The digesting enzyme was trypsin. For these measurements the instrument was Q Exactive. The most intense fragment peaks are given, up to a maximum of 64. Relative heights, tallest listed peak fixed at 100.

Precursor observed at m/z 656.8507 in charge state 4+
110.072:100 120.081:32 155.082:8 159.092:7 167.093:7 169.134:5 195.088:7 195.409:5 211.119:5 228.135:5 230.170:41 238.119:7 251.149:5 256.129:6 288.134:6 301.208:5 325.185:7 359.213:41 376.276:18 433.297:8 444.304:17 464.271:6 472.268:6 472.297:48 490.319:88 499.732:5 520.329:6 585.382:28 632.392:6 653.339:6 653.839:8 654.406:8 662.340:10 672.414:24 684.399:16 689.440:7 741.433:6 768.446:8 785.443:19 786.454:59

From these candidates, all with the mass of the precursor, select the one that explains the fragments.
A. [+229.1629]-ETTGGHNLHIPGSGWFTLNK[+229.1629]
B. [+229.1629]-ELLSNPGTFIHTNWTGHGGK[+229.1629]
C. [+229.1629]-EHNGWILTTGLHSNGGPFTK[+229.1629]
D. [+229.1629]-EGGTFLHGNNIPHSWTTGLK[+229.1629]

B, which is [+229.1629]-ELLSNPGTFIHTNWTGHGGK[+229.1629]. Per candidate, the matched b and y ions number 3 for A, 11 for B, 2 for C and 2 for D.

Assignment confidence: very high, 99%
Peak annotations: imm(H) at 110.072, imm(F) at 120.081, PG internal at 155.082, imm(W) at 159.092, GH-CO internal at 167.093, GH internal at 195.088, intact tag at 230.170, PGT-H2O internal at 238.119, IH internal at 251.149, PGT internal at 256.129, WT internal at 288.134, b1 at 359.213, y1 at 376.276, y2 at 433.297, a2 at 444.304, b2 at 472.297, y3 at 490.319, b3 at 585.382, y10-H2O^2 at 653.339, y10-H2O^2 13C at 653.839, b4-H2O at 654.406, y10^2 at 662.340, b4 at 672.414, y5 at 684.399, b5-H2O at 768.446, y6 at 785.443, b5 at 786.454